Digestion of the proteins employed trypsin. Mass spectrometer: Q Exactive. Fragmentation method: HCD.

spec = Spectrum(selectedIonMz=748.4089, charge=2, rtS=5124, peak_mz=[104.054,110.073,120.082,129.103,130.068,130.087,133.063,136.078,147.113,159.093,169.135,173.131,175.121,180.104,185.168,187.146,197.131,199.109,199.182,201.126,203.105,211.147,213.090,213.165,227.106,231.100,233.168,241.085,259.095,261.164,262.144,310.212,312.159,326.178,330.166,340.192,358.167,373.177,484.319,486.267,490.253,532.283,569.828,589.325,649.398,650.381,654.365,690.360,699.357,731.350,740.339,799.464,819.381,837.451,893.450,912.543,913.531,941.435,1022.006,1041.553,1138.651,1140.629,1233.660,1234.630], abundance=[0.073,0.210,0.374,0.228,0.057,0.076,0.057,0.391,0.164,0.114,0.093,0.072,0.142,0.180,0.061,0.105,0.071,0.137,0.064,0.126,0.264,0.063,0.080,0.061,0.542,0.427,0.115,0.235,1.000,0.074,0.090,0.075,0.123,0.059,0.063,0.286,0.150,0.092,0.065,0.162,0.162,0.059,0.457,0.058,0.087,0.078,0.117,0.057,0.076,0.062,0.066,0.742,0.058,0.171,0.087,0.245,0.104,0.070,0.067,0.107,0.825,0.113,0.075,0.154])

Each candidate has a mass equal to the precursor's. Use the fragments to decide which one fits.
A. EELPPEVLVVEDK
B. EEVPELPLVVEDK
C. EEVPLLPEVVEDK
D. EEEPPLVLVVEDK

Answer: B

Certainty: confident, 99%
Ions assigned: 129.103 y1-H2O, 130.087 y1-NH3, 147.113 y1, 169.135 int VP-CO, 197.131 int VP, 199.109 int PE-CO, 211.147 int LP, 227.106 int PE, 231.100 a2, 241.085 b2-H2O, 259.095 b2, 262.144 y2, 330.166 a3, 340.192 int PEL, 358.167 b3, 373.177 y3-H2O, 490.253 y4, 569.828 y10(2+), 589.325 y5, 649.398 int PELPLV, 799.464 y7, 912.543 y8, 1138.651 y10